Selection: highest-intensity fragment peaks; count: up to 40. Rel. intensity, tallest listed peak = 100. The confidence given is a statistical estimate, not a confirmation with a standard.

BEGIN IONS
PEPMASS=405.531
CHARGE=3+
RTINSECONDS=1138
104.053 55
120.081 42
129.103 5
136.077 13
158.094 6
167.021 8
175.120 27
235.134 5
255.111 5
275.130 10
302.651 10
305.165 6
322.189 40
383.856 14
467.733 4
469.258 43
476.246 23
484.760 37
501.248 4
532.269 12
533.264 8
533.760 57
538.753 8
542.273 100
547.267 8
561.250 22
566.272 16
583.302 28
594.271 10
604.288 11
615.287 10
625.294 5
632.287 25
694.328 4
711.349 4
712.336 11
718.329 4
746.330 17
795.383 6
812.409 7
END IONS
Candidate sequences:
1) MDRTGANFFR (prob. 99%)
Elemental formula: C52H79N17O15S | Calculated mass: 1213.5662 Da | Share of listed intensity explained: 81% | Protein: Elongation factor G (fusA, A0A4P6HNU5) | Protein positions: 137-146 | Measured neutral mass: 1213.571 Da
Matched peaks:
- imm(M), 104.053
- imm(F), 120.081
- y1-NH3, 158.094
- y1, 175.120
- y3^2, 235.134
- y2-NH3, 305.165
- y2, 322.189
- y3, 469.258
- y8-NH3^2, 476.246
- y8^2, 484.760
- y9-H2O^2, 533.264
- y9-NH3^2, 533.760
- y9^2, 542.273
- b5, 561.250
- y4-NH3, 566.272
- y4, 583.302
- a6, 604.288
- b6, 632.287
- y6-NH3, 694.328
- a7, 718.329
- b7, 746.330
- y7-NH3, 795.383
- y7, 812.409

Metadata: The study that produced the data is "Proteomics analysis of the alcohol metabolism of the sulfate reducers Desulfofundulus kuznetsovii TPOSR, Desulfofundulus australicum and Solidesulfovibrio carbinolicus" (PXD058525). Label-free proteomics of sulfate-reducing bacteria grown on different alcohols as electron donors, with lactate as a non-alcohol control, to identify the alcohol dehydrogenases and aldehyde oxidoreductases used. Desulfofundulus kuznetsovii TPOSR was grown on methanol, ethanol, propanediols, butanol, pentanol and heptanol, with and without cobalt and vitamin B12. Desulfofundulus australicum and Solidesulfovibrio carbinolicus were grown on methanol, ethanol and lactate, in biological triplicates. The peptides come from proteins digested with trypsin. How were the spectra acquired? On Orbitrap Exploris 480, using HCD.